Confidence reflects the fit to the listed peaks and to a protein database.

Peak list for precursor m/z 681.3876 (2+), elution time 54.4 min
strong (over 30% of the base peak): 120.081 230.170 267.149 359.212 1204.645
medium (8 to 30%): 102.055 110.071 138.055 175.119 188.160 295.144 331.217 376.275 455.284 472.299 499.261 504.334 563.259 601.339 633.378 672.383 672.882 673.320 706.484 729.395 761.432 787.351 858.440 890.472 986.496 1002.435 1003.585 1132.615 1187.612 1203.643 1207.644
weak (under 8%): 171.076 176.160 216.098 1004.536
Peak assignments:
376.275	y1
504.334	y2
633.378	y3
761.432	y4
890.472	y5
359.212	b1
472.299	b2
601.339	b3
729.395	b4
858.440	b5
986.496	b6
331.217	a1
672.383	parent-H2O^2
672.882	parent-NH3^2
102.055	imm. E
230.170	tag ion
Peptide call: (tmt)-ELEQEQK(tmt), near certain
PTMs: a TMT 6/10/11-plex tag on the N-terminus and a TMT 6/10/11-plex tag on K7
Formula: C53[13C]8H102N12[15N]2O20
Precursor error: +0.2 ppm
Explained intensity: 47%
Backbone bonds with an ion: 6 of 6
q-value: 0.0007
Neutral mass: 1360.761 Da
Order not fixed by the main ion series: none

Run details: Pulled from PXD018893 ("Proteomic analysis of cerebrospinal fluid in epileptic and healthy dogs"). The sample originates from Canis lupus familiaris. Sample conditions: material: cerebrospinal fluid. Protein digestion was performed with trypsin. The peptides were measured on Q Exactive Plus.